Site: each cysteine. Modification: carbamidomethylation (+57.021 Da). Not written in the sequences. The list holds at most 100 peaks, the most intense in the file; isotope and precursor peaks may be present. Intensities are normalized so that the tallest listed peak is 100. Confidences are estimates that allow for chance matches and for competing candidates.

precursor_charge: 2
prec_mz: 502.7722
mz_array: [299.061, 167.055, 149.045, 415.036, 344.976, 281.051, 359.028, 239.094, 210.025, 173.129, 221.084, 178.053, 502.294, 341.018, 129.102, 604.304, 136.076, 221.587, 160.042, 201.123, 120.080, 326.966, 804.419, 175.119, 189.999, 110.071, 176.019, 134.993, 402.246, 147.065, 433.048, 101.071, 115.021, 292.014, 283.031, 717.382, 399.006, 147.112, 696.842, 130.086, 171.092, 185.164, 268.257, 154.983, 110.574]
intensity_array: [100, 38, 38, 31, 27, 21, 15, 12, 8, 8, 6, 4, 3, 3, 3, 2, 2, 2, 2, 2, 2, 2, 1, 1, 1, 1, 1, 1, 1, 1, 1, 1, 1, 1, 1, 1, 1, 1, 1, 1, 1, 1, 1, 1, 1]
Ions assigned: y1 +R 175.119, y3 +LN 402.246, y5 +SD 604.304, y6 +L 717.382, y7 +S 804.419, b2 +SL 201.123, a2 173.129
Putative peptide: SLSLSDLNR
ID confidence: likely, 65%
Also possible: VTLSNVSER, unlikely, 5%
Precursor neutral mass: 1003.530 Da

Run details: The proteins underwent trypsin digestion. Measurements were performed with Orbitrap Fusion as the instrument. The peak lists were processed by MaxQuant, which moves fragments of known charge to their 1+ m/z.